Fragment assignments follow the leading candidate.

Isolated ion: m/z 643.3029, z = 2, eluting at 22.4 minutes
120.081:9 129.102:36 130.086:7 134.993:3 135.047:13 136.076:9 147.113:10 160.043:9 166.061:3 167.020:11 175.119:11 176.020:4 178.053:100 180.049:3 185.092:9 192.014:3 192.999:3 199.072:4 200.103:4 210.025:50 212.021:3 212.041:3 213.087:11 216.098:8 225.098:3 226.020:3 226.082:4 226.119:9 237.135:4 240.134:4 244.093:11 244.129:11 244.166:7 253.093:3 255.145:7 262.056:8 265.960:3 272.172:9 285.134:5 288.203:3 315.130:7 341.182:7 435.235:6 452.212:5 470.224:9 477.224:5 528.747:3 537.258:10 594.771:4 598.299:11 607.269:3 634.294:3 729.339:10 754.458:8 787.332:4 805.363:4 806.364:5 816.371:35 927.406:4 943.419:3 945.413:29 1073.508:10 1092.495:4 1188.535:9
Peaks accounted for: 136.076 immonium Y, 175.119 y1, 185.092 a2, 213.087 b2, 255.145 y2-17, 272.172 y2, 341.182 b3, 435.235 y3, 452.212 b4-18, 470.224 b4, 528.747 y8-17(2+), 537.258 y8(2+), 594.771 y9(2+), 598.299 y4, 634.294 precursor-18(2+), 729.339 y5, 816.371 y6, 927.406 y7-18, 945.413 y7, 1073.508 y8, 1188.535 y9
Candidates:
#1 PDKESMYYPR, probability 0.90
Mods: none | Calculated mass: 1284.5809 Da | Precursor error: +8.1 ppm | Intensity explained: 34% | Backbone bonds with an ion: 9 of 9 | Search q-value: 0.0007 | Organism: Homo sapiens | Observed mass: 1284.591 Da | Cleavage: one end was not made by the enzyme

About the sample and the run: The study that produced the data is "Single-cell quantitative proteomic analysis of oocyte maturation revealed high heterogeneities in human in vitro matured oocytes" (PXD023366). Material from Homo sapiens was analysed. The protease here was trypsin. The instrument was Q Exactive HF, and the fragmentation method was HCD.